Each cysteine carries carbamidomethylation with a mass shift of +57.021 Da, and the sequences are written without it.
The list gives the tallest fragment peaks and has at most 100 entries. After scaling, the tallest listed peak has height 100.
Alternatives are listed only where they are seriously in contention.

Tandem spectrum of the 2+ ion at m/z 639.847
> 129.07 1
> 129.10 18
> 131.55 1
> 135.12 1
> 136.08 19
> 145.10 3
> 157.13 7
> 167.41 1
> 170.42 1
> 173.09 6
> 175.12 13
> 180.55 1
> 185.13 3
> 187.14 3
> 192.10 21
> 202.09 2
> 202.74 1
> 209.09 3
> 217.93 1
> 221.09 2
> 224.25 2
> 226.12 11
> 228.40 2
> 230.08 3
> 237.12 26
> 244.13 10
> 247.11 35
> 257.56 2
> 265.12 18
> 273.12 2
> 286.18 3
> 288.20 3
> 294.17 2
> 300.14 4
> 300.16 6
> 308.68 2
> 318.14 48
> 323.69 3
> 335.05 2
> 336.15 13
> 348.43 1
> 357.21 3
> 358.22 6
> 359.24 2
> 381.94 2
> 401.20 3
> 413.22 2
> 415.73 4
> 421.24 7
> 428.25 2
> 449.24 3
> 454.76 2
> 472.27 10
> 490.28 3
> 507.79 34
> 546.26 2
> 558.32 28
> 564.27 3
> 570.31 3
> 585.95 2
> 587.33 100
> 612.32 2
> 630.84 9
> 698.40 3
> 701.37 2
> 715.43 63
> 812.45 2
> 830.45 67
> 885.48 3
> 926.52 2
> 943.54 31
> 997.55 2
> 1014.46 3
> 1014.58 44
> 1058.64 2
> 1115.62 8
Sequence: YTALDKPMAIR (prob. 99%)
Theoretical neutral mass: 1277.6802 Da
Matched intensity: 86%
Residues whose order the peaks leave open: none
Fragment ions:
136.08 immonium Y
145.10 int TA-CO
157.13 int AL-CO
173.09 int TA
175.12 y1+
185.13 int AL
237.12 a2+
244.13 int DK
247.11 b2-H2O+
265.12 b2+
286.18 int TAL
288.20 y2+
294.17 y5++
300.14 int PMA
300.16 int ALD
318.14 b3-H2O+
336.15 b3+
357.21 int LDK
358.22 y6++
359.24 y3+
401.20 int TALD
413.22 int PMAI
415.73 y7++
421.24 a4+
428.25 int ALDK
449.24 b4+
472.27 y8++
490.28 y4+
507.79 y9++
546.26 b5-H2O+
558.32 y10++
564.27 b5+
570.31 y5-NH3+
587.33 y5+
630.84 precursor-H2O++
698.40 y6-NH3+
715.43 y6+
812.45 y7-H2O+
830.45 y7+
926.52 y8-NH3+
943.54 y8+
997.55 y9-NH3+
1014.58 y9+
1115.62 y10+

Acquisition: The digestion used trypsin. MS/MS acquired on Orbitrap Fusion.